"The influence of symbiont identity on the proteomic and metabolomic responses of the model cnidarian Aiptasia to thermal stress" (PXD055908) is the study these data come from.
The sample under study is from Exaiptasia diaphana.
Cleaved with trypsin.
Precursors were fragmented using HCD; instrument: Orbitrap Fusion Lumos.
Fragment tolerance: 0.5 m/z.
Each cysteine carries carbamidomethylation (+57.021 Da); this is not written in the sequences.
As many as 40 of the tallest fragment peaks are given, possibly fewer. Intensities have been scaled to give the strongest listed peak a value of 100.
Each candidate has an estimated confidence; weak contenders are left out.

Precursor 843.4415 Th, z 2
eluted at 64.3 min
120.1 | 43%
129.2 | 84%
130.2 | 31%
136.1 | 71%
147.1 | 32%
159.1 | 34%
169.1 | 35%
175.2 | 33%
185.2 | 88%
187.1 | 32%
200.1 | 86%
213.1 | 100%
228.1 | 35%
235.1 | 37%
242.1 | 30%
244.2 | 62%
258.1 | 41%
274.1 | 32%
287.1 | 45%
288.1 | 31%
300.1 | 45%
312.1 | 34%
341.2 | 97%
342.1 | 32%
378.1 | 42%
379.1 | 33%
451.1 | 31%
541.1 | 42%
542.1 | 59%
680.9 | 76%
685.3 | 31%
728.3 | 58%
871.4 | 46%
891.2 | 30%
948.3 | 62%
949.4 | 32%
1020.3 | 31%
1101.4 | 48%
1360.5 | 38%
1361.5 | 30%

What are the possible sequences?
#1 LVIPSDLGYGDSGAPPK (prob. 0.99)

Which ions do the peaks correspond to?
ion	m/z
y1	147.1
y2	244.2
y3	341.2
y8	728.3
y9	891.2
y10	948.3
y14	1360.5
y14^2+	680.9
b2	213.1
y1-18	129.2
y5-18	451.1
a2	185.2
imm Y	136.1
y10 13C	949.4
y14 13C	1361.5